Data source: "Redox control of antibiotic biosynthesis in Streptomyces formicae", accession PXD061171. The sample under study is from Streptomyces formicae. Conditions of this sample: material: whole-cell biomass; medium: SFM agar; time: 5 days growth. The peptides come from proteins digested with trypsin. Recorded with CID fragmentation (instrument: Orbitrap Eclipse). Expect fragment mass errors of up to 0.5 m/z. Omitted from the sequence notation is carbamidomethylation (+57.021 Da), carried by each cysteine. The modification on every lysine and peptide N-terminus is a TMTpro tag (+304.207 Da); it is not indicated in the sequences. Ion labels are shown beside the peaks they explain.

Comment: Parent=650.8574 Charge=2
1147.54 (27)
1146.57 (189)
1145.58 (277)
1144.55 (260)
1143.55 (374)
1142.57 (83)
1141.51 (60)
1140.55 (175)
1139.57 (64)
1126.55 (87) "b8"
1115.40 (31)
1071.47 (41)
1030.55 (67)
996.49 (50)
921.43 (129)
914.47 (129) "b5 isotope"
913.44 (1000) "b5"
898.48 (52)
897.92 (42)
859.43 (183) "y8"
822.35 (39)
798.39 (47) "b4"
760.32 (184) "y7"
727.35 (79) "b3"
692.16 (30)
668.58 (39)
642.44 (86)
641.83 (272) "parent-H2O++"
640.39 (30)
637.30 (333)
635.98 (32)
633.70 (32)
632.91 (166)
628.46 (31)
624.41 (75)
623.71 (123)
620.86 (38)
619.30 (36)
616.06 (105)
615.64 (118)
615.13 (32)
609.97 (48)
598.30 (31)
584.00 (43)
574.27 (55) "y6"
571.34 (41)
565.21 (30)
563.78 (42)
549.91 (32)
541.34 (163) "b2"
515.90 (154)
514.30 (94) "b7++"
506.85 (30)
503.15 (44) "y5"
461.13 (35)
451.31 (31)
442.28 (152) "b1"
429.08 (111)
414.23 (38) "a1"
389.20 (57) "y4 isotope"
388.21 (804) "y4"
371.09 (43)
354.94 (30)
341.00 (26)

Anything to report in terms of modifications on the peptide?
No modification to report.

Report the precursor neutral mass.
The neutral mass is 1299.700 Da, from (m/z − 1.00728) × 2.

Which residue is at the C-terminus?
Arginine, symbol R.

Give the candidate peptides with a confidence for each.
1) HVWADGGVR [firm, 99%]

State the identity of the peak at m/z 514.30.
You are looking at b7++ at m/z 514.30, which corresponds to the first 7 residues (HVWADGG), charge 2+.

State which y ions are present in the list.
y4, y5, y6, y7 and y8.

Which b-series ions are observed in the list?
b1, b2, b3, b4, b5, b7 and b8.